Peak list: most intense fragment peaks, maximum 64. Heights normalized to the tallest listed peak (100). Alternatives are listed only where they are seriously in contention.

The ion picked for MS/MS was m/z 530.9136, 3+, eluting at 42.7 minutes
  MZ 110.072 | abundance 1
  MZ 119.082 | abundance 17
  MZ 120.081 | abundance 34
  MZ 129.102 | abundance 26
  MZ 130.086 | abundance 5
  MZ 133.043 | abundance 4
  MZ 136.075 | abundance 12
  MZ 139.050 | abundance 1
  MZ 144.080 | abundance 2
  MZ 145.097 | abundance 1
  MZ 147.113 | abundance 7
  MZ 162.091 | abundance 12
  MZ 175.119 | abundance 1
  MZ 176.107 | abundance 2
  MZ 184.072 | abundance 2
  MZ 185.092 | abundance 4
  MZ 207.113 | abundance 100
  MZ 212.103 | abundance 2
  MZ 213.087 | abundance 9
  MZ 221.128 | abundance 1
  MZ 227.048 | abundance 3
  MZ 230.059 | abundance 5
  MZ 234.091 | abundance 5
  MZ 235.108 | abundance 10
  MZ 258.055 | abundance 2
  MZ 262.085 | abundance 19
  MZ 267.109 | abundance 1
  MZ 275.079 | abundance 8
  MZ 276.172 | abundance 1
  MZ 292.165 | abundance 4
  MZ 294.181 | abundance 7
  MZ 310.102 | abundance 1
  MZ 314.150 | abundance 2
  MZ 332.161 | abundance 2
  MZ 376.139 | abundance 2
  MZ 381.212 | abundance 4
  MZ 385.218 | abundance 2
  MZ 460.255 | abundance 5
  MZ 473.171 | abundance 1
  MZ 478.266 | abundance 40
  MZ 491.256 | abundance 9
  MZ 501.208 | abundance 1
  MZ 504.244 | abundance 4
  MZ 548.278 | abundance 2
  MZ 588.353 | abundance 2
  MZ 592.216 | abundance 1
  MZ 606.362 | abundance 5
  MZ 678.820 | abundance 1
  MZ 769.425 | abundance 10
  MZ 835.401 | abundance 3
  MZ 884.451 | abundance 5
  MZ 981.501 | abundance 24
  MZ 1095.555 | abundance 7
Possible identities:
- SFTC(+57.02)NPDYKP(+15.99)AFK | fair, 65%
Labelled peaks: 120.081 -> F immonium, 129.102 -> y1-H2O, 130.086 -> y1-NH3, 133.043 -> C(cam) immonium, 136.075 -> Y immonium, 147.113 -> y1, 185.092 -> internal P(+15.99)A, 207.113 -> a2, 212.103 -> internal NP, 213.087 -> internal PD, 234.091 -> internal TC(+57.02)-CO, 235.108 -> b2, 262.085 -> internal TC(+57.02), 275.079 -> internal C(+57.02)N, 276.172 -> y2-H2O, 292.165 -> internal YK, 294.181 -> y2, 332.161 -> internal P(+15.99)AF, 385.218 -> y6^2, 460.255 -> y4-H2O, 478.266 -> y4, 491.256 -> y8^2, 504.244 -> internal PDYK, 548.278 -> y9^2, 592.216 -> b5-H2O, 606.362 -> y5, 678.820 -> y11^2, 769.425 -> y6, 884.451 -> y7, 981.501 -> y8, 1095.555 -> y9

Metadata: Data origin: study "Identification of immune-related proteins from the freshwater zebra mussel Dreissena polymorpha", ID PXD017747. The biological source of the sample is Dreissena polymorpha. Cleaved with trypsin. Analysis was carried out on Q Exactive HF.